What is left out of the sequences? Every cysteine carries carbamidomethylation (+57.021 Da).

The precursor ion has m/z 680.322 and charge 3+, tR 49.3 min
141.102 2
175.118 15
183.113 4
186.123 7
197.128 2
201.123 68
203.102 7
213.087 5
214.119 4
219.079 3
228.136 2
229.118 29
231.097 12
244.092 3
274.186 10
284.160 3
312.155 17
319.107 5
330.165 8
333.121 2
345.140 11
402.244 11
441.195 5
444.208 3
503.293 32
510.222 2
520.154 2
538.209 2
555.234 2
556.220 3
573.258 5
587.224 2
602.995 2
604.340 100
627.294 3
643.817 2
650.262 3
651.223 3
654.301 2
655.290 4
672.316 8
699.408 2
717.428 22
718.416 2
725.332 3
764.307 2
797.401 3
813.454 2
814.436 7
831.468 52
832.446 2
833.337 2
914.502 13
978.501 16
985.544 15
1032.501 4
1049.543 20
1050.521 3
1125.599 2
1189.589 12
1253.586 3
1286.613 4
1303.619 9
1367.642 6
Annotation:
175.118	y1
274.186	y2
402.244	y3
503.293	y4
604.340	y5
717.428	y6
831.468	y7
978.501	y8
1049.543	y9
1253.586	y11
627.294	y11^2+
1367.642	y12
229.118	b2
330.165	b3
573.258	b5
672.316	b6
699.408	y6-H2O
813.454	y7-H2O
814.436	y7-NH3
914.502	y8-CH4SO
985.544	y9-CH4SO
1032.501	y9-NH3
1189.589	y11-CH4SO
725.332	y13-NH3^2+
312.155	b3-H2O
441.195	b4-H2O
555.234	b5-H2O
556.220	b5-NH3
654.301	b6-H2O
655.290	b6-NH3
201.123	a2
186.123	internal-NV-CO
203.102	internal-TT
213.087	internal-TE-H2O
214.119	internal-NV
219.079	internal-M(ox)A
228.136	internal-NL
231.097	internal-TE
244.092	internal-EN
319.107	internal-NGM(ox)
333.121	internal-AM(ox)N
345.140	internal-TEN
444.208	internal-TENV
Candidates:
* DLTENVNGM(ox)AM(ox)NLTTQVR 99%
Modified residues: oxidation on M9 and oxidation on M11; Precursor neutral mass: 2037.944 Da; Order not fixed by the main ion series: D1-L2, E4-N5, G8-M9

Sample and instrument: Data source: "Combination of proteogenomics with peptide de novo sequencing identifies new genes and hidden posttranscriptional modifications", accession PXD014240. Derived from Sordaria macrospora. Recorded for this sample: strain: R19027 (wild type); genotype: wild type; genome: PRJNA391581; material: mycelium; time: 7 days; medium: BMM liquid medium; method: trypsin digestion, pH 8. The protease here was trypsin.